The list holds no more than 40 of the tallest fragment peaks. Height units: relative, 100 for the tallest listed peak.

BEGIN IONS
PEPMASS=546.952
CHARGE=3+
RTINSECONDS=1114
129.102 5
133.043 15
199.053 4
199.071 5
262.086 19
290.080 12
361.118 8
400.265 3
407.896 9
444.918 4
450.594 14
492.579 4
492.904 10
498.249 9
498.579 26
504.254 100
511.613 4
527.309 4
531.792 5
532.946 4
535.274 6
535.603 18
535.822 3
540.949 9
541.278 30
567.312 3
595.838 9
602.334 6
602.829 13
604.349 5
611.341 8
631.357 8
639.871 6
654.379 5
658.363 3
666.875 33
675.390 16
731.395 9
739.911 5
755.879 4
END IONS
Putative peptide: C(cam)EAAHLMRRNPRK [firm]
Modifications: carbamidomethylation on C1; Formula: C66H115N27O18S2; Bonds covered: 6 of 12; Protein match: Large ribosomal subunit protein eL24 (LOC113500785, A0A7E5WBC6); Location: 36-48; Species: Trichoplusia ni; Precursor neutral mass: 1637.834 Da; Residues whose order the peaks leave open: L6-N10, P11-K13
Labelled peaks: {"400.265": "y3", "535.822": "y8++", "604.349": "y9++", "639.871": "y10++", "675.390": "y11++", "450.594": "y11+++", "739.911": "y12++", "290.080": "b2", "361.118": "b3", "129.102": "y1-H2O", "527.309": "y8-NH3++", "595.838": "y9-NH3++", "631.357": "y10-NH3++", "666.875": "y11-NH3++", "731.395": "y12-NH3++", "133.043": "a1", "262.086": "a2", "540.949": "precursor-H2O+++", "541.278": "precursor-NH3+++"}

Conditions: The sample was sourced from Trichoplusia ni. Experimental condition: strain: High Five cells; material: purified recombinant human UBR4/KCMF1/CALM1 complex with copurified insect proteins; extract: HisTrap affinity and size-exclusion purification. Proteolysis was carried out with trypsin. The fragmentation method was HCD, and the measurements were made on Orbitrap Exploris 480.